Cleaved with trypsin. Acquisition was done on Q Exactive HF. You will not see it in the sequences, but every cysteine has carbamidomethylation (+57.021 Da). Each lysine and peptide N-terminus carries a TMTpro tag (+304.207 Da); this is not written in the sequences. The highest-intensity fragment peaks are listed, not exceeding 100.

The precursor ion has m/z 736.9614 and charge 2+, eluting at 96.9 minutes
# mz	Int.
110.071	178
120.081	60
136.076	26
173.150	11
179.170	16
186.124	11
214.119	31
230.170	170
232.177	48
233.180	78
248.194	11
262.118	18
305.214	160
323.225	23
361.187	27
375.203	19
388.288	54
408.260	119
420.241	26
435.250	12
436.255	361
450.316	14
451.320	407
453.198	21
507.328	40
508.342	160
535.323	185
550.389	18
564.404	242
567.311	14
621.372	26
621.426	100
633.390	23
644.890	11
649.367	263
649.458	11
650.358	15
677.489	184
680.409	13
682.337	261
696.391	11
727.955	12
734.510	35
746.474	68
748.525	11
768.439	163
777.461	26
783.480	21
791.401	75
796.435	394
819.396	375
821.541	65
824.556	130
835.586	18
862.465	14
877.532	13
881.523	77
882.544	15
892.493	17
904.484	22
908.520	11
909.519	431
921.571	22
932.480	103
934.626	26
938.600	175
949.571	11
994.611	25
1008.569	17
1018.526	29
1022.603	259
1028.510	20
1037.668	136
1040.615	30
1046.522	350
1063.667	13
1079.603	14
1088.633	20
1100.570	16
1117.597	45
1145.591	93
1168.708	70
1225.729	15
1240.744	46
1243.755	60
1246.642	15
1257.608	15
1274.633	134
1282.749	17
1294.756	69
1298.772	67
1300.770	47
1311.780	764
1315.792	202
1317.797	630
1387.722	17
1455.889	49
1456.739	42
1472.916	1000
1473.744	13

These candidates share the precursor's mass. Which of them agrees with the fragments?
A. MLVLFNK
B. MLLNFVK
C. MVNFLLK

Option C.

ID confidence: confident, 99%
Peak identities: 120.081 (imm(F)) | 305.214 (cleaved tag) | 361.187 (VNF internal) | 375.203 (NFL internal) | 408.260 (a1) | 436.255 (b1) | 451.320 (y1) | 507.328 (a2) | 535.323 (b2) | 564.404 (y2) | 621.372 (a3) | 649.367 (b3) | 677.489 (y3) | 727.955 (p-H2O²⁺) | 768.439 (a4) | 796.435 (b4) | 824.556 (y4) | 881.523 (a5) | 892.493 (b5-NH3) | 909.519 (b5) | 921.571 (y5-NH3) | 938.600 (y5) | 994.611 (a6) | 1022.603 (b6) | 1037.668 (y6) | 1472.916 (p)